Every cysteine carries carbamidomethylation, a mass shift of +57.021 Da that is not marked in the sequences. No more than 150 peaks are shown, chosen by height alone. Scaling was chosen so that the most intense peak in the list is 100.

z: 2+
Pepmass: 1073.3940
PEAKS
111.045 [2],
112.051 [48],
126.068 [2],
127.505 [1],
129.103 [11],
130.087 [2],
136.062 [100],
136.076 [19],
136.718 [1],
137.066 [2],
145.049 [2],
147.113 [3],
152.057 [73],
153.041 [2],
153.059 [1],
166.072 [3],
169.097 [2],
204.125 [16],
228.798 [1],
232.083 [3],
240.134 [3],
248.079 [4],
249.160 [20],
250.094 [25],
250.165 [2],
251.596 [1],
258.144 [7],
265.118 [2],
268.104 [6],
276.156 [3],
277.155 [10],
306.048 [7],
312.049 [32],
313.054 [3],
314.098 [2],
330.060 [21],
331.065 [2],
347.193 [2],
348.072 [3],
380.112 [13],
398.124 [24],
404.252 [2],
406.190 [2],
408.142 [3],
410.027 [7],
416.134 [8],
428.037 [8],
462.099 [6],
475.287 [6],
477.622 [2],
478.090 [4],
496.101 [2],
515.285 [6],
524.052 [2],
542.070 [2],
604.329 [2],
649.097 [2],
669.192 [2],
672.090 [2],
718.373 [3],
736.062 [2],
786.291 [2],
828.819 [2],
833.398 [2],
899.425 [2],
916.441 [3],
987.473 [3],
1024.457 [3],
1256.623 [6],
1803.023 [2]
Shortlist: {"LYEDES(+79.97)EDAT(+79.97)DNEAKEK": "probable, 90%"}
Chemical formula: C81H126N20O44P2 | Explained intensity: 17% | Bond coverage: 8 of 16 | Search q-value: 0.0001 | Protein: Pre-rRNA processing protein Esf1 (NCU04485, Q7RYC2) | Residues: 80-96 | Order not shown by the fragments: L1-Y2, E3-T10
Explained peaks: y1-18 (129.103), y1-17 (130.087), imm(Y) (136.076), y1 (147.113), a2 (249.160), a2 13C (250.165), y2-18 (258.144), y2 (276.156), b2 (277.155), y3 (404.252), y4 (475.287), y5 (604.329), y6 (718.373), y7 (833.398), y8-98 (916.441), y9-98 (987.473)

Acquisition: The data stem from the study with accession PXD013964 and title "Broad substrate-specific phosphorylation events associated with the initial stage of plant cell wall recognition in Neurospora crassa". Sample species: Neurospora crassa. Protease: trypsin. Measurements were performed with Q Exactive as the instrument.